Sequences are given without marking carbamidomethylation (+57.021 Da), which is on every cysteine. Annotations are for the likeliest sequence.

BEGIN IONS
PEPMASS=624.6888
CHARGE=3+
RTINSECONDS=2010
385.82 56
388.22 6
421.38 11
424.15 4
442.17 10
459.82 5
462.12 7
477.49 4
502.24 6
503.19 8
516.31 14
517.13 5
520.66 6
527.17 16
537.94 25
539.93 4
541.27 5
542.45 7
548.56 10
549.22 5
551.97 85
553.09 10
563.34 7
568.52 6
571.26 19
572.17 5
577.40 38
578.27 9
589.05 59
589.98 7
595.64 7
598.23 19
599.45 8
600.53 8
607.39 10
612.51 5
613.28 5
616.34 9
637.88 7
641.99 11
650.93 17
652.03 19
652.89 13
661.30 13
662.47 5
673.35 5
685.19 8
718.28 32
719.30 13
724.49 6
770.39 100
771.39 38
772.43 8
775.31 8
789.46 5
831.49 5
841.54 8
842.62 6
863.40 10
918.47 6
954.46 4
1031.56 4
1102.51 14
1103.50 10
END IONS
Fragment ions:
388.22: y3+
503.19: y4+
616.34: y5+
673.35: y6+
770.39: y7+
385.82: y7++
841.54: y8+
421.38: y8++
954.46: y9+
542.45: y10++
563.34: b5+
789.46: b7+
918.47: b8+
459.82: b8++
1031.56: b9+
516.31: b9++
1102.51: b10+
551.97: b10++
600.53: b11++
863.40: b16++ or y16-H2O++
771.39: y7+ iso1
1103.50: b10+ iso1
Suggested sequence: KDGVYLIEIAPGIDLQK (confidence 0.99)
PTMs: none; Precursor mass error: +2.2 ppm; Share of listed intensity explained: 46%; Backbone bonds with an ion: 9 of 16; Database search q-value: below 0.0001; Precursor neutral mass: 1871.045 Da

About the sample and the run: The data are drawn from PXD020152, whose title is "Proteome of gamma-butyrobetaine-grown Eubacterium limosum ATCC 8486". The origin of the sample is Eubacterium limosum. Proteome of Eubacterium limosum grown on gamma-butyrobetaine to identify enzymes for its demethylation. Four biological replicate cultures were analyzed; comparison to lactate-grown cells comes from earlier datasets. Recorded for this sample: strain: ATCC 8486; genome: CP019962.1; material: cells; treatment: gamma-butyrobetaine as growth substrate; dose: 50 mM; medium: defined anaerobic low salt medium. Proteolysis: trypsin. The experiment used Orbitrap Fusion as its mass spectrometer. Expect fragment mass errors of up to 0.5 m/z.